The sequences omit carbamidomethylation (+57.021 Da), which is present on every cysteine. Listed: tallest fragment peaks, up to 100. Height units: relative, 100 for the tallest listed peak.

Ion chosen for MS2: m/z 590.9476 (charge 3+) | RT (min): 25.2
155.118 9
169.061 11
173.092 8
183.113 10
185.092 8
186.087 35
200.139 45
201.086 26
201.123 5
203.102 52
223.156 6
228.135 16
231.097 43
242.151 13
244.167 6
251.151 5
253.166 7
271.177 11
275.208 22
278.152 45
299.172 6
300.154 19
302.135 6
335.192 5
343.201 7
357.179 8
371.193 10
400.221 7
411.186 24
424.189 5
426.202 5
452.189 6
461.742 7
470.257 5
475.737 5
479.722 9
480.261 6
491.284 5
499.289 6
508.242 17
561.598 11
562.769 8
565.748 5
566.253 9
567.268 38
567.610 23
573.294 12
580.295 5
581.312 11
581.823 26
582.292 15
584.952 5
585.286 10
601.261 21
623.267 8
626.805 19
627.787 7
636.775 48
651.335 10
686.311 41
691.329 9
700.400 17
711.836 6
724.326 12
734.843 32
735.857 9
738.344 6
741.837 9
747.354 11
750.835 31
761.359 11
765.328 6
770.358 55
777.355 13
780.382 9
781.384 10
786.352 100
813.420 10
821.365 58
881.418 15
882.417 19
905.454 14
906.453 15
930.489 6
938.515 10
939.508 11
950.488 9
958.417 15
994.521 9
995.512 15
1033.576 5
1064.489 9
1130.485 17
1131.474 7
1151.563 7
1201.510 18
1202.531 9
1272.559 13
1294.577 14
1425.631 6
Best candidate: AKAEVAAGDHPTDTEMK - 99%
Chemical formula: C73H119N21O28S
Monoisotopic mass: 1769.8254 Da
Error: -2.5 ppm
Explained intensity: 56%
Bond coverage: 13 of 16
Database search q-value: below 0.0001
Peak labels: 173.09 -> internal AE-28, 183.11 -> b(2)-17, 200.14 -> b(2), 201.09 -> internal AE, 203.10 -> internal TE-28, 231.10 -> internal TE, 242.15 -> internal VAA, 253.17 -> b(3)-18, 271.18 -> b(3), 278.15 -> y(2), 299.17 -> internal VAAG, 300.15 -> internal AEV, 371.19 -> internal AEVA, 400.22 -> b(4), 411.19 -> y(7)(2+), 475.74 -> b(10)(2+), 479.72 -> y(8)(2+), 499.29 -> b(5), 508.24 -> y(4), 565.75 -> y(10)(2+), 567.27 -> y(16)(3+), 584.95 -> precursor-18(3+), 585.29 -> precursor-18(3+) isotope, 601.26 -> y(11)(2+), 623.27 -> y(5), 627.79 -> y(12)-18(2+), 636.78 -> y(12)(2+), 686.31 -> y(13)(2+), 724.33 -> y(6), 738.34 -> b(15)-18(2+), 741.84 -> y(14)-18(2+), 747.35 -> b(15)(2+), 750.84 -> y(14)(2+), 777.36 -> y(15)-18(2+), 786.35 -> y(15)(2+), 813.42 -> b(9), 821.37 -> y(7), 950.49 -> b(10), 958.42 -> y(8), 1130.49 -> y(10), 1201.51 -> y(11), 1272.56 -> y(12)

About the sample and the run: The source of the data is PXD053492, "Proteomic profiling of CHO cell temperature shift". Sample source (organism): Cricetulus griseus. Sample conditions: strain: CHO-K1 (monoclonal antibody producing); material: cells; medium: SFM-II; treatment: 37 °C (no shift). Proteolysis was carried out with trypsin. Recorded with HCD fragmentation (instrument: Orbitrap Eclipse).